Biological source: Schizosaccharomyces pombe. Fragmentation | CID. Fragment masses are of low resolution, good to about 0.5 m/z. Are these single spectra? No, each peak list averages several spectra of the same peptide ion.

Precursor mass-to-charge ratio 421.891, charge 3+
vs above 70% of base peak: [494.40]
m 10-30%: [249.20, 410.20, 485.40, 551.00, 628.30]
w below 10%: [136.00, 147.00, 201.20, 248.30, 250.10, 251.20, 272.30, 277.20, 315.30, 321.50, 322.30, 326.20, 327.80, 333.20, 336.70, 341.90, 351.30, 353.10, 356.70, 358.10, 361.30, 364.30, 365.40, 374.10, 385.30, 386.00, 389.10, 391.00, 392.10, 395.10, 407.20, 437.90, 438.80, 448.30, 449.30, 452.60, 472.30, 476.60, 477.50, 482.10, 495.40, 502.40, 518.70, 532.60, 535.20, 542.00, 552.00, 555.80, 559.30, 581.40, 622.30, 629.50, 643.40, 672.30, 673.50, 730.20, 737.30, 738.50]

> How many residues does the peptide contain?
Residues: 11.

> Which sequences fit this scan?
1. YLLHDSSSLTK (secure, 99%)

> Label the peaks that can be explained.
249.20 (a2+), 277.20 (b2+), 437.90 (y8++), 448.30 (y4+), 485.40 (y9-H2O++), 494.40 (y9++), 535.20 (y5+), 551.00 (y10++), 737.30 (y7+)

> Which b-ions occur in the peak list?
b2.

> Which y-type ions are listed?
y4, y5, y7, y8, y9 and y10.

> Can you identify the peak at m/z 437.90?
Peak at m/z 437.90, assigned y8++: the last 8 residues (HDSSSLTK), charge 2+.

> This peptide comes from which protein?
Pre-mRNA-splicing factor cwf11 (cwf11, O94508), residues 163 to 173.